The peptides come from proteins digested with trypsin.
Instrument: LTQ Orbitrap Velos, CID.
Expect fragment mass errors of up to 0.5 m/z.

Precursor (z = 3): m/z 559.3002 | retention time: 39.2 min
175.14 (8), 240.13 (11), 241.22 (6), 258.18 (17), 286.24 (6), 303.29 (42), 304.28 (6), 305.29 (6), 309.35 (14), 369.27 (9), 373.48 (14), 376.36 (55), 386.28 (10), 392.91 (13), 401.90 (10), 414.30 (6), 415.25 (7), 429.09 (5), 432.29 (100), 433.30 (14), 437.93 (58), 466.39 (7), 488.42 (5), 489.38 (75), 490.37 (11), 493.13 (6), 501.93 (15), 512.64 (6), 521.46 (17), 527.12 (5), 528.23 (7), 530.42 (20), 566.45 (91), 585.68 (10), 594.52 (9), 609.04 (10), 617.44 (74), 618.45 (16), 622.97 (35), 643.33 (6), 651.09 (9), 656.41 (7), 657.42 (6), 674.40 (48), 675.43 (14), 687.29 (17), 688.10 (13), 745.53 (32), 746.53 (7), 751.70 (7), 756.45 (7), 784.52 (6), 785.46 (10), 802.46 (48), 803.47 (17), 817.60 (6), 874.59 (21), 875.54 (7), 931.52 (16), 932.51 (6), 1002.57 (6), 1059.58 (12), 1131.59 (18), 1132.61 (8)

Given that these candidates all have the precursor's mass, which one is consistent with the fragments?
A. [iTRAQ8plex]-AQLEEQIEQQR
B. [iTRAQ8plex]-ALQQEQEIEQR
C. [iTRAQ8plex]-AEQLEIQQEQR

B. Totals of matched b and y ions: 9 for A, 19 for B and 8 for C.

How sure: confident, 99%
Marked peaks: y1 (175.14), y2 (303.29), y3 (432.29), y5 (674.40), y6 (802.46), y6^2+ (401.90), y7 (931.52), y7^2+ (466.39), y8 (1059.58), y8^2+ (530.42), y9^2+ (594.52), y10^2+ (651.09), b1 (376.36), b2 (489.38), b3 (617.44), b3^2+ (309.35), b4 (745.53), b4^2+ (373.48), b5 (874.59), b5^2+ (437.93), b6 (1002.57), b6^2+ (501.93), b7 (1131.59), b7^2+ (566.45), b8^2+ (622.97), b9^2+ (687.29), b10^2+ (751.70), y2-NH3 (286.24), y3-H2O (414.30), y3-NH3 (415.25), y5-H2O (656.41), y6-H2O (784.52), y6-NH3 (785.46), y6-H2O^2+ (392.91), y8-H2O^2+ (521.46), y3 M+1 (433.30), b2 M+1 (490.37), b3 M+1 (618.45), y5 M+1 (675.43), b4 M+1 (746.53), y6 M+1 (803.47), b5 M+1 (875.54), y7 M+1 (932.51), b7 M+1 (1132.61)